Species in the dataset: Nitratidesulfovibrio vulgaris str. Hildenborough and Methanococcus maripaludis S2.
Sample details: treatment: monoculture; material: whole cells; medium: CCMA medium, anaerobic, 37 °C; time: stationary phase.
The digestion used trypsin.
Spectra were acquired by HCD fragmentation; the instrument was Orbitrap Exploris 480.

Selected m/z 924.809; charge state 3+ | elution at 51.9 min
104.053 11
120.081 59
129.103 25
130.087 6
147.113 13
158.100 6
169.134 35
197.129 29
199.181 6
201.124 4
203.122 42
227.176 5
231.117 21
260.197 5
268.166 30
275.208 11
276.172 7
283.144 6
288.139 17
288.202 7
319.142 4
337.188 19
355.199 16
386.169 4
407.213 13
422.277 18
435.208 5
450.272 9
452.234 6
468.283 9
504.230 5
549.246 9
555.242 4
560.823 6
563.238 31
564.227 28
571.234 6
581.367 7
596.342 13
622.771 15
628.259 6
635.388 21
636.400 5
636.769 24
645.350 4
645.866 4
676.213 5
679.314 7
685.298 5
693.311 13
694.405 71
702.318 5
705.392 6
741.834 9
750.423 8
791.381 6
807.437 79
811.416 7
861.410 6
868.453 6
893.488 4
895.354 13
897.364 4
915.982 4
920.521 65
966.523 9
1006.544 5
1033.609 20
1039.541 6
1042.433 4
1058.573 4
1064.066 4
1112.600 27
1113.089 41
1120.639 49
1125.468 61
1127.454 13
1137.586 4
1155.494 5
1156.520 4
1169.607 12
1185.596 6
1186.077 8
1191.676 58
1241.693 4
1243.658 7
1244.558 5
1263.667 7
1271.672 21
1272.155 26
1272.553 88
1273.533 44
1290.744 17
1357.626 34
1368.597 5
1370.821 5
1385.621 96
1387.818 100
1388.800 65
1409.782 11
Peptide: MVGFNPDNIDFIPVASLLGDNVFKK with a sodium ion in place of a proton (+21.982 Da); the site is not settled, probability 90%
Protein match: Elongation factor 1-alpha (tuf, Q6LXI1)
Protein positions: 175-199
Taxon: Methanococcus maripaludis
Measured neutral mass: 2771.405 Da
Fragment ions: Imm-M 104.05 | Imm-F 120.08 | y1-H2O 129.10 | y1-NH3 130.09 | y1 147.11 | int PV-CO 169.13 | int PV 197.13 | int LL-CO 199.18 | int SL 201.12 | a2 203.12 | int LL 227.18 | b2 231.12 | int PVA 268.17 | y2 275.21 | int FK 276.17 | b3 288.14 | int GFN 319.14 | int PVAS 355.20 | int GDNV 386.17 | a4 407.21 | y3 422.28 | b4 435.21 | int PVASL 468.28 | b5 549.25 | y10(2+) 560.82 | int PVASLL 581.37 | y11(2+) 596.34 | y5 635.39 | y13(2+) 694.41 | y6 750.42 | y7 807.44 | y8 920.52 | y18(2+) 1006.54 | y9 1033.61 | y19(2+) 1064.07 | y20(2+) 1112.60 | y10 1120.64 | b10 1125.47 | y21(2+) 1169.61 | y11 1191.68 | y12 1290.74 | a12 1357.63 | b12-NH3 1368.60 | b12 1385.62